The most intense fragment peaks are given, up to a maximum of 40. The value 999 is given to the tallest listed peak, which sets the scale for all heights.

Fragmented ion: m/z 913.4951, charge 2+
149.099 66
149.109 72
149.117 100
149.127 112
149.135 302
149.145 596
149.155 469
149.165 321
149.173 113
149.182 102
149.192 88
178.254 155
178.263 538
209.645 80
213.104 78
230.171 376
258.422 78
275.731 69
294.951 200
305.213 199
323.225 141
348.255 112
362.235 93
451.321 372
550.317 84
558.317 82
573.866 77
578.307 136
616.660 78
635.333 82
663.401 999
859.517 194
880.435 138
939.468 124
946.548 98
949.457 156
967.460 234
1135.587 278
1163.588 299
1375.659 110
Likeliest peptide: [TMTpro]-GSEGSGTSPVPDK[TMTpro] (near certain, 99%)
Mods: a TMTpro tag on the N-terminus and a TMTpro tag on K13
Elemental formula: C65[13C]14H130N16[15N]4O28
Mass error: +2.3 ppm
Matched intensity: 45%
From protein: Small ribosomal subunit protein uS2m (Mrps2, Q924T2)
Position in protein: 275-287
Fragment assignments: 663.401 is y3, 451.321 is y1, 1163.588 is b10, 1135.587 is a10, 967.460 is b8, 305.213 is intact tag, 859.517 is y5, 949.457 is b8-H2O, 880.435 is b7, 578.307 is b3, 939.468 is a8, 1375.659 is b12, 946.548 is y6, 362.235 is b1, 550.317 is a3, 635.333 is b4

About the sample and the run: Species: Mus musculus. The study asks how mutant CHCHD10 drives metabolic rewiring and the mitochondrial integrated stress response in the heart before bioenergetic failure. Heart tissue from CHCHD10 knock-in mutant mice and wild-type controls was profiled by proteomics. The sample: material: heart. The digesting enzyme was trypsin. Measured on Orbitrap Fusion Lumos (HCD).